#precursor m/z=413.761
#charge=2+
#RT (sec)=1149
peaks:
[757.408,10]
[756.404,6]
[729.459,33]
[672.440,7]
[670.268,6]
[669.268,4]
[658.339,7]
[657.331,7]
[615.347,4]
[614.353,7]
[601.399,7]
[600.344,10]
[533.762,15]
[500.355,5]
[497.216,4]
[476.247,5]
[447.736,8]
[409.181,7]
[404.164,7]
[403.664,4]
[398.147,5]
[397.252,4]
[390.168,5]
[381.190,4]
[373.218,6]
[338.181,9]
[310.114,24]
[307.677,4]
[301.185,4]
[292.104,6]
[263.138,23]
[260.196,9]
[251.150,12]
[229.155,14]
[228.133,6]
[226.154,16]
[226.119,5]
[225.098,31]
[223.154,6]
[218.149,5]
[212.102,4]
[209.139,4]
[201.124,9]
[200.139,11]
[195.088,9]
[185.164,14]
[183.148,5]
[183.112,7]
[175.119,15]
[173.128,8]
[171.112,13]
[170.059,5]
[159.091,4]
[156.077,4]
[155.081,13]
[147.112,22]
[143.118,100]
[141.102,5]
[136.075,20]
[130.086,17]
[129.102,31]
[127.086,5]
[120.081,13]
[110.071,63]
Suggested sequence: PGATVILR
Match confidence: likely
Neutral mass: 825.507 Da
Interpreted peaks: a2 at 127.086 | b2 at 155.081 | y1 at 175.119 | b3 at 226.119 | y4 at 500.355 | y5 at 601.399 | y6 at 672.440 | y7 at 729.459

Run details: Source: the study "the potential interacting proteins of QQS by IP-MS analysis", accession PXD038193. Species sampled: Arabidopsis thaliana. Conditions of this sample: material: anthers; time: flower stage 12-15; genotype: QQS overexpression (35S:QQS-Flag); extract: anti-FLAG immunoprecipitation. For digestion, trypsin was used. The instrument in this experiment was LTQ; ions were fragmented by HCD.